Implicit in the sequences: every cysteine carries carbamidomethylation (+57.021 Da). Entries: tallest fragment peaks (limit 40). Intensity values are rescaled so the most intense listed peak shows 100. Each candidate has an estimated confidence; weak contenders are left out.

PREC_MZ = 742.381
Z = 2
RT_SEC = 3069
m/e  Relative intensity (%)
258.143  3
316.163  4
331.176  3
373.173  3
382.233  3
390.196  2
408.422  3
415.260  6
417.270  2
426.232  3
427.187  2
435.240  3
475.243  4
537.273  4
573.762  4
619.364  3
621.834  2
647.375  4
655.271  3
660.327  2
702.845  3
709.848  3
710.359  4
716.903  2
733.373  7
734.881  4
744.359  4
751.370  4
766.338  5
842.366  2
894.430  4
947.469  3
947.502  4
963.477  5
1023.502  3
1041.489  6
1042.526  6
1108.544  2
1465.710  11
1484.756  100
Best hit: KSNLFGSNVFNEK
Match confidence: strong
Calculated mass: 1482.7467 Da; Bonds covered: 4 of 12; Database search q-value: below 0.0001; Order taken from the database: K1-L4, G6-V9, N11-K13
Fragment matches:
  258.143 y2-H2O
  373.173 y3-NH3
  390.196 y3
  426.232 b4-NH3
  537.273 y4
  660.327 b12-H2O 2+
  733.373 p-H2O 2+
  894.430 y8
  947.502 b9
  1023.502 y9-H2O
  1041.489 y9

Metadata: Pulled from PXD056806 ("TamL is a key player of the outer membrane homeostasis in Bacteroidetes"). This one is from Flavobacterium johnsoniae. Conditions of this sample: medium: CYE medium. Proteins were digested with trypsin. Note that the instrument was timsTOF Pro.